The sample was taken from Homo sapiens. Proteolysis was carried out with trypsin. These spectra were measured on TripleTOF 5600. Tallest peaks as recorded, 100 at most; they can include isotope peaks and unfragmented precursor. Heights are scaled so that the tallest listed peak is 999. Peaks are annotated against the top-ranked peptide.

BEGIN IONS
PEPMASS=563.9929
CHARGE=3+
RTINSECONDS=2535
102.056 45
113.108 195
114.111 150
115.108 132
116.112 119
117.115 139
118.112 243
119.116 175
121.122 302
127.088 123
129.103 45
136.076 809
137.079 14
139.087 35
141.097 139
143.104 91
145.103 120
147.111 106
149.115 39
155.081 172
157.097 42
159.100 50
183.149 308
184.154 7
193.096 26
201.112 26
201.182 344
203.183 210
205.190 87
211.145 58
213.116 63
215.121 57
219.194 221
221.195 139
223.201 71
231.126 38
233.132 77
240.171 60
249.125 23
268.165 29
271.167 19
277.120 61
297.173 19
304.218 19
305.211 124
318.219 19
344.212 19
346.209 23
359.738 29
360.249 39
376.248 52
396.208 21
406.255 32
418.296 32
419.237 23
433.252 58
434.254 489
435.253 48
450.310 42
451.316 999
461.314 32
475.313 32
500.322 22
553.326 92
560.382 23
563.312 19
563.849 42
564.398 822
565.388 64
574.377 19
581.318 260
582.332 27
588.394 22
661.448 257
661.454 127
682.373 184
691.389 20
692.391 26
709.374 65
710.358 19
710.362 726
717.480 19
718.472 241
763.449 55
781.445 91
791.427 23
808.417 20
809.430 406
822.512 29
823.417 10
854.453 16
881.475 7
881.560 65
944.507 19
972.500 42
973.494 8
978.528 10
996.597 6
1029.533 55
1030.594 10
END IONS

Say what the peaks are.
113.108 -> reporter, 114.111 -> reporter, 115.108 -> reporter, 116.112 -> reporter, 117.115 -> reporter, 118.112 -> reporter, 119.116 -> reporter, 121.122 -> reporter, 136.076 -> imm Y, 137.079 -> imm Y 13C, 155.081 -> GP internal, 183.149 -> PI-28 internal, 184.154 -> PI-28 internal 13C, 211.145 -> PI internal, 268.165 -> GPI internal, 305.211 -> whole tag, 359.738 -> y4(2+), 406.255 -> a1, 434.254 -> b1, 435.253 -> b1 13C, 451.316 -> y1, 553.326 -> a2, 581.318 -> b2, 661.454 -> y3, 682.373 -> a3, 710.362 -> b3, 718.472 -> y4, 791.427 -> b4-18, 809.430 -> b4, 972.500 -> b5, 1029.533 -> b6

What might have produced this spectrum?
1) [iTRAQ8plex]-EFEVYGPIK[iTRAQ8plex] - 99%

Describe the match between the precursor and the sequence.
Compared with the calculated m/z (563.9939), the error amounts to -1.8 ppm.

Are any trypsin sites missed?
None.

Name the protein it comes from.
U1 small nuclear ribonucleoprotein 70 kDa (SNRNP70, P08621), residues 122 to 130.